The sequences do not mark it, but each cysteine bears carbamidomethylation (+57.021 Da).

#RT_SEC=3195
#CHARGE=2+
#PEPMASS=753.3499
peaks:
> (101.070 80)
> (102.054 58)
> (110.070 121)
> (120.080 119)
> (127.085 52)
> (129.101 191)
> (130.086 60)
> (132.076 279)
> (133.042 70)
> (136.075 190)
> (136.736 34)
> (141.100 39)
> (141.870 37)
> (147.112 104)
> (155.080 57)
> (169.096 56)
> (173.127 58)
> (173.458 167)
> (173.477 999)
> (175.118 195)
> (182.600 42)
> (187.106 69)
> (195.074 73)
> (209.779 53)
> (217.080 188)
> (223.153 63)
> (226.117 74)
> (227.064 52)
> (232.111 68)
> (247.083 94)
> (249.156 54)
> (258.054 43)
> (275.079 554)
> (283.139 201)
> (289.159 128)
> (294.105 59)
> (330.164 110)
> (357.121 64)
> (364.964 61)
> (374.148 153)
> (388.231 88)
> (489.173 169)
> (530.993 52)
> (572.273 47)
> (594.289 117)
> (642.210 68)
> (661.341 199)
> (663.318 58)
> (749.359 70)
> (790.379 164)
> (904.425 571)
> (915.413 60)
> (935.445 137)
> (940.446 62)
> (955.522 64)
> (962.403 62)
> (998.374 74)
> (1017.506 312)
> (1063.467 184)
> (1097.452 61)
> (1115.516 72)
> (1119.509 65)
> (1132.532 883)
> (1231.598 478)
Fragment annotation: y1 +R (175.118) | y2 +N (289.159) | y3 +V (388.231) | y5 +CL (661.341) | y6 +E (790.379) | y7 +N (904.425) | y8 +I (1017.506) | y9 +D (1132.532) | y10 +V (1231.598) | b2 +NC (275.079) | b3 +V (374.148) | b4 +D (489.173) | y9-NH3 (1115.516) | b2-NH3 (258.054) | b3-NH3 (357.121) | a2 (247.083) | imm(E) (102.054) | imm(C(cam)) (133.042)
ID: NCVDINECLVNR, 0.90
Modified residues: only the fixed ones
Formula: C59H100N20O22S2
Monoisotopic mass: 1504.6762 Da
Mass error: +6.0 ppm
Intensity explained: 46%
From protein: Fibrillin-2-like protein (ROHU_007003, A0A498MW06)
Taxon: Labeo rohita
Observed mass: 1504.685 Da
Stretches of unproven order: N1-C2, C8-L9

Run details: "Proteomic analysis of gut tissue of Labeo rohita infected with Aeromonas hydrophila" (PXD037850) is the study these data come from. Taxon: Labeo rohita. Sample conditions: material: intestine tissue; treatment: vehicle (PBS injection); time: 48 hours post infection. Enzyme used for proteolysis: trypsin. Fragmentation: HCD; instrument: Orbitrap Fusion.